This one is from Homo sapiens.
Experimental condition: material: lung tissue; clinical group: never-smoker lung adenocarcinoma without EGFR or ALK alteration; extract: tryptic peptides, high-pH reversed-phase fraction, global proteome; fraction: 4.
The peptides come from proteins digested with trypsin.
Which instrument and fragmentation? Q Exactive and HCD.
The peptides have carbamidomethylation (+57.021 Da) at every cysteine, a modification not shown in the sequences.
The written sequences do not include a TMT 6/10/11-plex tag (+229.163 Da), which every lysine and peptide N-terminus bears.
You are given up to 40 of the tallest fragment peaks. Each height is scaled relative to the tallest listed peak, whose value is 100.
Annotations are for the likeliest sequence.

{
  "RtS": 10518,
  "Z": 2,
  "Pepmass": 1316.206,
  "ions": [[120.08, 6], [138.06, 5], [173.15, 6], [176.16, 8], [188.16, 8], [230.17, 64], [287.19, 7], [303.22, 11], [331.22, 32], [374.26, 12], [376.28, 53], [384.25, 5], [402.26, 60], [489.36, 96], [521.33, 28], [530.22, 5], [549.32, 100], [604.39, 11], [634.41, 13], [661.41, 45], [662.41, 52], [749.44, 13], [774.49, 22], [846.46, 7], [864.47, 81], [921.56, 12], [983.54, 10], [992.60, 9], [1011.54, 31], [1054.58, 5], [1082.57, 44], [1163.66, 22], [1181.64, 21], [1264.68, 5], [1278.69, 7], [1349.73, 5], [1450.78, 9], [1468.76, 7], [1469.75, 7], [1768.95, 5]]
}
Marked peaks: 120.08 = Imm-F | 230.17 = tag ion | 303.22 = a_1 | 331.22 = b_1 | 374.26 = a_2 | 376.28 = y_1 | 384.25 = b_2-H2O | 402.26 = b_2 | 489.36 = y_2 | 521.33 = a_3 | 549.32 = b_3 | 604.39 = y_3 | 634.41 = a_4 | 661.41 = y_4 | 662.41 = b_4 | 749.44 = b_5 | 774.49 = y_5 | 846.46 = b_6-H2O | 864.47 = b_6 | 921.56 = y_6 | 983.54 = a_7 | 992.60 = y_7 | 1011.54 = b_7 | 1054.58 = a_8 | 1082.57 = b_8 | 1163.66 = y_9 | 1181.64 = b_9 | 1264.68 = b_10-H2O | 1278.69 = y_10 | 1349.73 = y_11 | 1450.78 = y_12 | 1468.76 = b_12 | 1469.75 = b_12+i
Best candidate: TAFISDFAVTADGNAFIGDIK
Confidence: confident
Also possible: none in contention
Molecular formula: C115[13C]8H189N25[15N]2O36
Monoisotopic mass: 2630.3998 Da
Matched intensity: 96%
Backbone bonds with an ion: 19 of 20
Neutral mass: 2630.397 Da
Order not shown by the fragments: G13-N14